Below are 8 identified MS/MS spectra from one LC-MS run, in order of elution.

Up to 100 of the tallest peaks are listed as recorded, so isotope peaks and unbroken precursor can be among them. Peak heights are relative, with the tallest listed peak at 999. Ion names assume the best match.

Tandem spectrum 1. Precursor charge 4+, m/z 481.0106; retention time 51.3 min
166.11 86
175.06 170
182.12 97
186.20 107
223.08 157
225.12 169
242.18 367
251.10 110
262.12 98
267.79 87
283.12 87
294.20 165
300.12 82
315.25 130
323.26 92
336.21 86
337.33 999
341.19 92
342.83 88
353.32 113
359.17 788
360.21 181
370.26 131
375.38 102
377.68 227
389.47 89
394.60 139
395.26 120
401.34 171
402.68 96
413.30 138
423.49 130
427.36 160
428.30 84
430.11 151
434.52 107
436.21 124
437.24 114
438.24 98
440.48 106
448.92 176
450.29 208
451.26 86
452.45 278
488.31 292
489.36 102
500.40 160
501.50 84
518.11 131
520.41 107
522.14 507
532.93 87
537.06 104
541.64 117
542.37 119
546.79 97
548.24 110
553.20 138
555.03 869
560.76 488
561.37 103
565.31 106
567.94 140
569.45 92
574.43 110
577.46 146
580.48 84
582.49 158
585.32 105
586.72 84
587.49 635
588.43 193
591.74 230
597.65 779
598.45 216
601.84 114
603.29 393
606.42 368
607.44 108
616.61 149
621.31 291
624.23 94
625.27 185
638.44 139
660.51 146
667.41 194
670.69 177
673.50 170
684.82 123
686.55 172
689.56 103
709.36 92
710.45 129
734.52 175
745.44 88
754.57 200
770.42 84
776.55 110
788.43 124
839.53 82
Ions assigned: 175.06 y1 +R; 262.12 y2 +S; 359.17 y3 +P; 488.31 y4 +E; 673.50 y6 +GK; 337.33 y6^2+; 560.76 y14^3+; 603.29 y15^3+ +Q; 242.18 b2 +IQ; 370.26 b3 +Q; 582.49 b5 +LV; 710.45 b6 +K; 839.53 b7 +E; 360.21 y3 13C; 489.36 y4 13C
Shortlist: {"IQQLVKEFFNGKEPSR via the M+1 peak": 0.90}

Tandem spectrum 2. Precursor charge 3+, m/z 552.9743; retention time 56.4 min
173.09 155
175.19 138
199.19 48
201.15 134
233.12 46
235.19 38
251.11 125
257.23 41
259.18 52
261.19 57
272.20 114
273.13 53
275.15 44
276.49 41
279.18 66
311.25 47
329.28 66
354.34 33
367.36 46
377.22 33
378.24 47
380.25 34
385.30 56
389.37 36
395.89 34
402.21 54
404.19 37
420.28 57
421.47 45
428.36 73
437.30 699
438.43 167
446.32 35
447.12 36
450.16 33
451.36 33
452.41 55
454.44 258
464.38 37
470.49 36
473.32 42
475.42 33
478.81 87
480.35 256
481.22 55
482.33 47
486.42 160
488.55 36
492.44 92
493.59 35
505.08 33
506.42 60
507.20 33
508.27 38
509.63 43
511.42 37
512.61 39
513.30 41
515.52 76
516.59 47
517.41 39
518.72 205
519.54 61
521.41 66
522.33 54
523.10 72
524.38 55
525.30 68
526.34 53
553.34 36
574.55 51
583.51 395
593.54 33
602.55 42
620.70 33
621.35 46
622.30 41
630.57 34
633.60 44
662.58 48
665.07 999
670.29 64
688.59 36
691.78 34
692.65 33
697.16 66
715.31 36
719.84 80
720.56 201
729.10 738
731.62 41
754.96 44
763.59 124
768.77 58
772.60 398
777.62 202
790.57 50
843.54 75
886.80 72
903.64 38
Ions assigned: 175.19 y1 +R; 428.36 y4 +PGV; 454.44 y8^2+; 518.72 y9^2+ +E; 583.51 y10^2+ +E; 665.07 y11^2+ +Y; 729.10 y12^2+ +Q; 486.42 y12^3+; 772.60 y13^2+ +S; 201.15 b2 +LS; 329.28 b3 +Q; 492.44 b4 +Y; 621.35 b5 +E; 763.59 y13-H2O^2+; 173.09 a2; 493.59 b4 13C
Shortlist: {"LSQYEEPIRLPGVR": 0.99}

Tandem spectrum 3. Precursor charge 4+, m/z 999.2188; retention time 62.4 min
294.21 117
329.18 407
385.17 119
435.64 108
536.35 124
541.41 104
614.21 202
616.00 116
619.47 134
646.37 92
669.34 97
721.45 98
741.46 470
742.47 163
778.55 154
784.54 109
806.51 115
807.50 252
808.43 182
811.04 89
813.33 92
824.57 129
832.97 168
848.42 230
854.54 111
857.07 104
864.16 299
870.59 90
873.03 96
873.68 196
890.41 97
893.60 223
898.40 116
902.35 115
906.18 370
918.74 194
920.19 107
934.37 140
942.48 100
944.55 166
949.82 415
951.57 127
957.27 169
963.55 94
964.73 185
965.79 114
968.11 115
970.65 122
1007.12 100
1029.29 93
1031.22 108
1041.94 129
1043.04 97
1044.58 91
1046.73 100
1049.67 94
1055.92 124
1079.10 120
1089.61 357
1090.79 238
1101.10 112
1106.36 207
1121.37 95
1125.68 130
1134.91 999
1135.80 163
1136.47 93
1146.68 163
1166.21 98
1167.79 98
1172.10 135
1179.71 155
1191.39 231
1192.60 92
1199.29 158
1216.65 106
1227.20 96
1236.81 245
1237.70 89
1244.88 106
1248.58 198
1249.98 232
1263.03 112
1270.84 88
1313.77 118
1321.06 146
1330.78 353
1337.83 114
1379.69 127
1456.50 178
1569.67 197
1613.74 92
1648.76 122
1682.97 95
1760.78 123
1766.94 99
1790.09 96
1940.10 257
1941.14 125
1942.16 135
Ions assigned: 329.18 y3 +GPR; 1089.61 y10; 906.18 y15^2+; 949.82 y16^2+ +S; 1055.92 y18^2+ +VL; 1106.36 y19^2+ +T; 1134.91 y20^2+ +G; 1191.39 y21^2+ +I; 1248.58 y22^2+ +D; 970.65 b8; 1613.74 b13; 807.50 b13^2+; 864.16 b14^2+ +I; 741.46 y7 or b6; 824.57 y14^2+ or b7-H2O; 1236.81 y11 or b10; 1379.69 b23^2+ or y24^2+; 1766.94 b15-NH3 or b30-H2O^2+; 1090.79 y10 13C
Shortlist: {"YGYQTQTKHEVYDIGTVLSYNC[+57.0215]HFGYKPEADGPR": 0.90}

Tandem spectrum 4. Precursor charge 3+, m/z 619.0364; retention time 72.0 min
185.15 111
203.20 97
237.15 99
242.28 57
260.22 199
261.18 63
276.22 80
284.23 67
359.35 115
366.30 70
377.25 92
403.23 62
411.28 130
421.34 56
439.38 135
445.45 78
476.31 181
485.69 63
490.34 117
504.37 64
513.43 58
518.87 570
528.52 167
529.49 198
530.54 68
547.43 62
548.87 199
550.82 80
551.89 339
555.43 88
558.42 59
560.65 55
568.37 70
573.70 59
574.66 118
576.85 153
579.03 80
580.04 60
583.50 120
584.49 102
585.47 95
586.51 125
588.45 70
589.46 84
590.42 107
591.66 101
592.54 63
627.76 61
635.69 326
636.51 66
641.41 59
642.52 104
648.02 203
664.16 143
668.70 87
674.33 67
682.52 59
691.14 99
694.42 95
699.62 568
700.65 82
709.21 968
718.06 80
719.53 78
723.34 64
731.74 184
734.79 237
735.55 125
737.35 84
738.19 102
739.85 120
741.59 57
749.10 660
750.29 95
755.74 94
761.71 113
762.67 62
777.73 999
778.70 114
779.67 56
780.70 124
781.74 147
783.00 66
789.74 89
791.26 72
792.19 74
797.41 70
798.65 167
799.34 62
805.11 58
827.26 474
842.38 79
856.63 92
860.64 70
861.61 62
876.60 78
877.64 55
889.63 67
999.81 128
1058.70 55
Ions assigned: 260.22 y2 +LK; 359.35 y3 +V; 529.49 y5 +AV; 642.52 y6 +I; 755.74 y7 +L; 999.81 y9 +PF; 635.69 y11^2+ +NR; 709.21 y12^2+ +F; 777.73 y13^2+ +H; 518.87 y13^3+; 827.26 y14^2+ +V; 551.89 y14^3+; 203.20 b2 +TT; 439.38 b4 +VH; 586.51 b5 +F; 856.63 b7 +NR; 664.16 b11^2+; 699.62 b12^2+ +A; 749.10 b13^2+ +V; 798.65 b14^2+ +V; 242.28 y2-H2O; 421.34 b4-H2O; 568.37 b5-H2O; 682.52 b6-H2O; 789.74 b14-H2O^2+; 530.54 y5 13C
Shortlist: {"TTVHFNRPFLIAVVLK": 0.99}

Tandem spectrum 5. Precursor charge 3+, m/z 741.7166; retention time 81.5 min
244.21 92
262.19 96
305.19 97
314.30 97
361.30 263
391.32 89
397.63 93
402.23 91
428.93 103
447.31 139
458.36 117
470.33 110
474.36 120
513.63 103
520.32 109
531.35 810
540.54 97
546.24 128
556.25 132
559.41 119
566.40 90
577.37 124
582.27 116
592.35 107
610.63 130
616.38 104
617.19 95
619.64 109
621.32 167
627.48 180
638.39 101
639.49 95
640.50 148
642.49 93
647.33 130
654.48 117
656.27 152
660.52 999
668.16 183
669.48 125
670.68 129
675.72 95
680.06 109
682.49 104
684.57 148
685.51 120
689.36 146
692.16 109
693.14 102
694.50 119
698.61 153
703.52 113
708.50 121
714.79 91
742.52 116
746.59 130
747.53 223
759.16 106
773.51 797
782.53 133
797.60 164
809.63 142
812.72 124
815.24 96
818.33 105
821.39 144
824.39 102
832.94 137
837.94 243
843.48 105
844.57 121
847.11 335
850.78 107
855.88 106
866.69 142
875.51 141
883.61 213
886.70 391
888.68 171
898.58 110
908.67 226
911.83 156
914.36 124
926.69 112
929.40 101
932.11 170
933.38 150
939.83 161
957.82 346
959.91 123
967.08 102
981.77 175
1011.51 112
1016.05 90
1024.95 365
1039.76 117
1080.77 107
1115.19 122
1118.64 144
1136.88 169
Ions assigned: 262.19 y2 +SR; 361.30 y3 +V; 474.36 y4 +L; 531.35 y5 +G; 660.52 y6 +E; 773.51 y7 +L; 886.70 y8 +L; 957.82 y9 +A; 708.50 y13^2+; 669.48 b15^2+; 782.53 b17^2+ +LL; 847.11 b18^2+ +E; 875.51 b19^2+ +G; 932.11 b20^2+ +L; 981.77 b21^2+ +V; 1024.95 b22^2+ +S; 566.40 b8-H2O
Shortlist: {"QGGGGGGLSHEDTLALLEGLVSR": 0.99}

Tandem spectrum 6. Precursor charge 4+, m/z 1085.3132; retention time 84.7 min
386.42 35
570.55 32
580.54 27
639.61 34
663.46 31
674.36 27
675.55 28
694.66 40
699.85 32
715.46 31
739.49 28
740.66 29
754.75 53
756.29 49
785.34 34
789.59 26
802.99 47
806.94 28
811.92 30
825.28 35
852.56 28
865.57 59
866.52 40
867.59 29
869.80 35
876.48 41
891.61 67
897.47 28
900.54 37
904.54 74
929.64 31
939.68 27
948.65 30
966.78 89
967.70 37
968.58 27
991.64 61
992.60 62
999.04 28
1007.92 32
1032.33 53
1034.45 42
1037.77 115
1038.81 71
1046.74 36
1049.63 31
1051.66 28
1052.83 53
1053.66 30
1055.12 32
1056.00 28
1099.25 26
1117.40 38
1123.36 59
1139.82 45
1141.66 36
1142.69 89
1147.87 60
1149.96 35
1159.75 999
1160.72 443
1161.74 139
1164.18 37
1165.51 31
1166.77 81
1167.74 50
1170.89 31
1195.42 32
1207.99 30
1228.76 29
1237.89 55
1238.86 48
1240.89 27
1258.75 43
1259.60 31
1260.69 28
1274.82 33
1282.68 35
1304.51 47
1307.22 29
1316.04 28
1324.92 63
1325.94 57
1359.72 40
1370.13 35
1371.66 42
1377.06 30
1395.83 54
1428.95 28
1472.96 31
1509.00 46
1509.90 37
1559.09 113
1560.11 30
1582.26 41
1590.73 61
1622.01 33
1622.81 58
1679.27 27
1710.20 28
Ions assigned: 904.54 y8; 991.64 y9 +S; 1159.75 y11 +PA; 1258.75 y12 +V; 570.55 b5; 891.61 b8 +SPH; 1395.83 b12; 1509.00 b13 +L; 1622.01 b14 +I; 1141.66 y11-H2O; 1142.69 y11-NH3; 1160.72 y11 13C; 1259.60 y12 13C; 1509.90 b13 13C
Shortlist: {"ILDDLSPHDQFNLISFSAEATKWKPLLVPASTENVNEAK": 0.98}

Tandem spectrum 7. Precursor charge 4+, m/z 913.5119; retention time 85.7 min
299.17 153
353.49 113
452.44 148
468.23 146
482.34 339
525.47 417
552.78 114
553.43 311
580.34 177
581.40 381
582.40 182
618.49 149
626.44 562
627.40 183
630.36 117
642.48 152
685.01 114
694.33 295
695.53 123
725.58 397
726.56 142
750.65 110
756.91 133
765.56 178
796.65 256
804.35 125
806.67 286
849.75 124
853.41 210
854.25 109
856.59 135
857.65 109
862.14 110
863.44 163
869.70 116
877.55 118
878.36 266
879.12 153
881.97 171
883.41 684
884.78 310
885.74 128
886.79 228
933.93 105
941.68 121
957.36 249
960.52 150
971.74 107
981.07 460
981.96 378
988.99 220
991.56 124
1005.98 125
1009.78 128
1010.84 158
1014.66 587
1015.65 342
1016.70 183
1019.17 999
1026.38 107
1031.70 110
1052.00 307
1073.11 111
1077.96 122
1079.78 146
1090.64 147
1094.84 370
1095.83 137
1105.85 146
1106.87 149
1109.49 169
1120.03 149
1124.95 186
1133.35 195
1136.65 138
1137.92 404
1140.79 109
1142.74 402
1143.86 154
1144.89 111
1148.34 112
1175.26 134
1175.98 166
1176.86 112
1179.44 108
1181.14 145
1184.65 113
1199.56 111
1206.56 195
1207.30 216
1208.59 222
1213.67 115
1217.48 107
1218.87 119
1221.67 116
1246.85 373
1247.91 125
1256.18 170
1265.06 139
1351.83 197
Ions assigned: 525.47 y5; 626.44 y6 +T; 725.58 y7 +V; 796.65 y8 +A; 883.41 y9 +S; 1014.66 y10 +M; 1142.74 y11 +K; 1052.00 y29^3+; 482.34 b4-NH3; 581.40 b5-NH3; 765.56 b7-NH3; 981.07 y18^2+ or y27^3+; 582.40 b5-NH3 13C; 627.40 y6 13C; 726.56 y7 13C; 1015.65 y10 13C; 1143.86 y11 13C
Shortlist: {"QLEQVIAINLLPSRDTQYLSLIKMSAVTGPVPR": 0.99}

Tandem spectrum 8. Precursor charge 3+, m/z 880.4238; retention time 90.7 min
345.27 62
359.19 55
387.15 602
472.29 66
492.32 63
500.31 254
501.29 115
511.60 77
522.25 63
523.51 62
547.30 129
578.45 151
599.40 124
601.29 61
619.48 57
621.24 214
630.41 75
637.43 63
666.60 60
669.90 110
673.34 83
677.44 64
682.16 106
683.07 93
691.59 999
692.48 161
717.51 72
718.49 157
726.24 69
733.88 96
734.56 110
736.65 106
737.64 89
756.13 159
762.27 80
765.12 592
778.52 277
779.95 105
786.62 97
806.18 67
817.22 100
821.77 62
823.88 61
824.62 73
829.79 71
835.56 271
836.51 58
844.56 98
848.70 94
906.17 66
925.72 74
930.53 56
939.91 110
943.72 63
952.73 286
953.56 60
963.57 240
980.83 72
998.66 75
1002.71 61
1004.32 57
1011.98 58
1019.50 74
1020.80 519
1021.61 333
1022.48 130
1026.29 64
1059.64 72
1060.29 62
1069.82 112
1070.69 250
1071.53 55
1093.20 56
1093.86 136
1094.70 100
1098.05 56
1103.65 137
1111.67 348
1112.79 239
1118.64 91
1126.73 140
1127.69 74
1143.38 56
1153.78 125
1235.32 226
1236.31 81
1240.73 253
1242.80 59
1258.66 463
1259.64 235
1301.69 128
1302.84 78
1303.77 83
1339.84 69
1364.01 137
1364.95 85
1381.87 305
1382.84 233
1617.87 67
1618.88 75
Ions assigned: 345.27 y3 +TPK; 492.32 y4 +M[+15.9949]; 734.56 y6 +LE; 835.56 y7 +T; 963.57 y8 +Q; 1126.73 y9 +Y; 1381.87 y12 +PGT; 691.59 y12^2+; 765.12 y13^2+ +F; 821.77 y14^2+ +L; 952.73 y16^2+ +FD; 1059.64 y18^2+ +DV; 1153.78 y20^2+ +TS; 1235.32 y21^2+ +Y; 522.25 b5; 637.43 b6 +D; 736.65 b7 +V; 998.66 b9 +FD; 1111.67 b10 +L; 1258.66 b11 +F; 717.51 y6-NH3; 756.13 y13-H2O^2+; 619.48 b6-H2O; 718.49 b7-H2O; 1240.73 b11-H2O; 621.24 y5 or b11-H2O^2+; 836.51 y7 13C; 1112.79 b10 13C; 1127.69 y9 13C; 1259.64 b11 13C; 1382.84 y12 13C
Shortlist: {"GIYTSDVFDLFPGTYQTLEM[+15.9949]TPK": 0.99}

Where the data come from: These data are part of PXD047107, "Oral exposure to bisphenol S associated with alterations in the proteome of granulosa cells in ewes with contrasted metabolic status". Species sampled: Ovis aries. Experimental condition: strain: Ile-de-France; material: granulosa cells from preovulatory follicles; fraction: gel band 1. The protease used was trypsin. Data were collected on LTQ Orbitrap Velos. Fragment m/z values are accurate only to about 0.5.